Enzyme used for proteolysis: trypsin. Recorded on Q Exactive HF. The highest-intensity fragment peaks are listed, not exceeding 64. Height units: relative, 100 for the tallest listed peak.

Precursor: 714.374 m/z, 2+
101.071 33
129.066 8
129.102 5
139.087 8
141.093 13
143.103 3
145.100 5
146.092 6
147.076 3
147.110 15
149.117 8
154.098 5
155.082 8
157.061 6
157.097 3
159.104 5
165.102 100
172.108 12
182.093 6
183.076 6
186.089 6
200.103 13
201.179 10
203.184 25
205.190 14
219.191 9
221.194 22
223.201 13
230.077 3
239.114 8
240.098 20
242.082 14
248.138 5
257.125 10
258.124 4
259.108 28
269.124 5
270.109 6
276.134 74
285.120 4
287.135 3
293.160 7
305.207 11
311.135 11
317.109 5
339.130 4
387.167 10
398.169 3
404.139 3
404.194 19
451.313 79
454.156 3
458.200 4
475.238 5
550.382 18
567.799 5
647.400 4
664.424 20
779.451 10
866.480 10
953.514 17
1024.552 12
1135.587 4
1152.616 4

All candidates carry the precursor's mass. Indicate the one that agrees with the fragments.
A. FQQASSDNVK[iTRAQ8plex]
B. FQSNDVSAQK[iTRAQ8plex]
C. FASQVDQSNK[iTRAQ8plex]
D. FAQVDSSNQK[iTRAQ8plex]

It is A, FQQASSDNVK[iTRAQ8plex]. Matching b and y ions: 10 for A, 3 for B, 1 for C and 1 for D.

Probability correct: 99%
Fragment annotation: y(1) = 451.313, b(2) = 276.134, imm Q = 101.071, b(2)-NH3 = 259.108, y(3) = 664.424, b(3) = 404.194, y(2) = 550.382, y(6) = 953.514, internal QA = 200.103, internal QA-CO = 172.108, y(7) = 1024.552, y(5) = 866.480, b(3)-NH3 = 387.167, y(4) = 779.451, internal QQ = 257.125, a(2) = 248.138, internal QAS-H2O = 269.124, y(8)-H2O++ = 567.799, internal SDN = 317.109, b(2)-H2O = 258.124, b(4)-NH3 = 458.200, y(8) = 1152.616, y(8)-NH3 = 1135.587, y(3)-NH3 = 647.400, internal DN = 230.077, internal SSDN = 404.139, internal QAS = 287.135